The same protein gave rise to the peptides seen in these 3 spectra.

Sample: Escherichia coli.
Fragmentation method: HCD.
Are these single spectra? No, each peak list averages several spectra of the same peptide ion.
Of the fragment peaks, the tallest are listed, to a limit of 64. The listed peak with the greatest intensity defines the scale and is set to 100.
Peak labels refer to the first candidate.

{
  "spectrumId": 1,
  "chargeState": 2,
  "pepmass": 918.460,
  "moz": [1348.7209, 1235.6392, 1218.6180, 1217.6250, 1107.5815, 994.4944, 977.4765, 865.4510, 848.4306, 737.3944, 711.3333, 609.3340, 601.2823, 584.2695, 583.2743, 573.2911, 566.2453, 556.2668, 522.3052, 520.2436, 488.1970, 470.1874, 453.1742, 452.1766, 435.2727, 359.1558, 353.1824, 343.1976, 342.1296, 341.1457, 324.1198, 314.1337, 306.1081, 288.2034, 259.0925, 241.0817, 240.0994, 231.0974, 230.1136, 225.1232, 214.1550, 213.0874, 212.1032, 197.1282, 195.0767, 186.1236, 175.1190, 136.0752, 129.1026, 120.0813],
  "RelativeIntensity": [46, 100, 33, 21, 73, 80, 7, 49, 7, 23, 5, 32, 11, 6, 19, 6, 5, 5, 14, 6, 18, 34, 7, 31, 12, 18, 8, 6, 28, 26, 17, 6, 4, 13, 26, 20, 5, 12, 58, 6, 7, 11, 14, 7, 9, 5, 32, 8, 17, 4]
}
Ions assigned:
imm F 120.0813
y1 175.1190
internal TQ-H2O 212.1032
internal TQ 230.1136
a2 231.0974
b2-H2O 241.0817
b2 259.0925
y2 288.2034
internal ETQ-H2O 341.1457
b3-H2O 342.1296
internal TQI 343.1976
internal ETQ 359.1558
y3 435.2727
b4-H2O 470.1874
b4 488.1970
y4 522.3052
a5 573.2911
b5-H2O 583.2743
b5-H2O+i 584.2695
b5 601.2823
y5 609.3340
b6-H2O 711.3333
y6 737.3944
y7-NH3 848.4306
y7 865.4510
y8-NH3 977.4765
y8 994.4944
y9 1107.5815
y10-H2O 1217.6250
y10-NH3 1218.6180
y10 1235.6392
y11 1348.7209
First choice: EETQIQLEQQSSFLR
Probability correct: 99%

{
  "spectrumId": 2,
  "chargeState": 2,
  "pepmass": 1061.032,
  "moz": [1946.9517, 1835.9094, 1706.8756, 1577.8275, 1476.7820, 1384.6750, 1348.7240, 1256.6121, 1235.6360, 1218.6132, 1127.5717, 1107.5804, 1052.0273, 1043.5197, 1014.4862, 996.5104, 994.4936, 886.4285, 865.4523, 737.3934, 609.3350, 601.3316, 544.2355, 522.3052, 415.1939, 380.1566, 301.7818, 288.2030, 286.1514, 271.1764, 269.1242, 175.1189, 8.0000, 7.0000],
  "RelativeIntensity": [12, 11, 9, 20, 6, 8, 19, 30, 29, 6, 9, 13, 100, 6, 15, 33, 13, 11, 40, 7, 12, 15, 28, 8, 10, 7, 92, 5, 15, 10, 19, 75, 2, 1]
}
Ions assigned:
y1 175.1189
b2-NH3 269.1242
y2-NH3 271.1764
b2 286.1514
y2 288.2030
b3 415.1939
y4 522.3052
b4 544.2355
y5 609.3350
y6 737.3934
y7 865.4523
b7 886.4285
y8 994.4936
y16(2+) 996.5104
b8 1014.4862
parent-H2O(2+) 1052.0273
y9 1107.5804
b9 1127.5717
y10-NH3 1218.6132
y10 1235.6360
b10 1256.6121
y11 1348.7240
b11 1384.6750
y12 1476.7820
y13 1577.8275
y14 1706.8756
y15 1835.9094
b16 1946.9517
First choice: EREETQIQLEQQSSFLR
Probability correct: 99%

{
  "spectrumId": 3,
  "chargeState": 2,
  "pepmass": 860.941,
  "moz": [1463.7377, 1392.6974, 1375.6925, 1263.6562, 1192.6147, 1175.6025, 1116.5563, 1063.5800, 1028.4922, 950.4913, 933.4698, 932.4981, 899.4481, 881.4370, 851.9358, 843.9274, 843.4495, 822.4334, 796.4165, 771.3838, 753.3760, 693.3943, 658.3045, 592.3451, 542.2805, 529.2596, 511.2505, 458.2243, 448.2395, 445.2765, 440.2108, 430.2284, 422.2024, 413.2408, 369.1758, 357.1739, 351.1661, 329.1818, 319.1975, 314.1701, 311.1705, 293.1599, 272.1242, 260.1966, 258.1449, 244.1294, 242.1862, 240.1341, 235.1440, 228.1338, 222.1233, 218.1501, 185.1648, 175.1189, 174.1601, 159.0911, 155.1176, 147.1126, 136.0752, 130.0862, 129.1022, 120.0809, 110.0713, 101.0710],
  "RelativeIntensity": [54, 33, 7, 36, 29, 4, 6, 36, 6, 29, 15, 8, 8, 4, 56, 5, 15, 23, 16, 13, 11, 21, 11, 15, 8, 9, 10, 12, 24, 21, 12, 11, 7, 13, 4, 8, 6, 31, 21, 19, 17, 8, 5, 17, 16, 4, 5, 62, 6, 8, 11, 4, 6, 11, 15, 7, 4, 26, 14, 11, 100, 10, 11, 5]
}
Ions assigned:
imm Q 101.0710
imm F 120.0809
y1-H2O 129.1022
y1-NH3 130.0862
y1 147.1126
b2-H2O 240.1341
y2-H2O 242.1862
b2 258.1449
y2 260.1966
internal AEA 272.1242
b3-H2O 311.1705
internal AEL 314.1701
b3 329.1818
a4 430.2284
b4-H2O 440.2108
y4 445.2765
b4 458.2243
b5-H2O 511.2505
b5 529.2596
y5 592.3451
b6 658.3045
y6 693.3943
b7-H2O 753.3760
b7 771.3838
y14(2+) 796.4165
y7 822.4334
parent-H2O(2+) 851.9358
b8-H2O 881.4370
b8 899.4481
y8-NH3 933.4698
y8 950.4913
b9 1028.4922
y9 1063.5800
y10-NH3 1175.6025
y10 1192.6147
y11 1263.6562
y12 1392.6974
y13 1463.7377
First choice: EKAEAELQETFGQLK
Probability correct: 99%

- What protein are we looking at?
  Aerobic respiration control sensor protein ArcB (arcB, P0AEC3).

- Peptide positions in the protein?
  EKAEAELQETFGQLK (123-137), EREETQIQLEQQSSFLR (142-158), EETQIQLEQQSSFLR (144-158).

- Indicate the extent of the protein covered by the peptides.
  Coverage by residue: 32 of 778 (4%).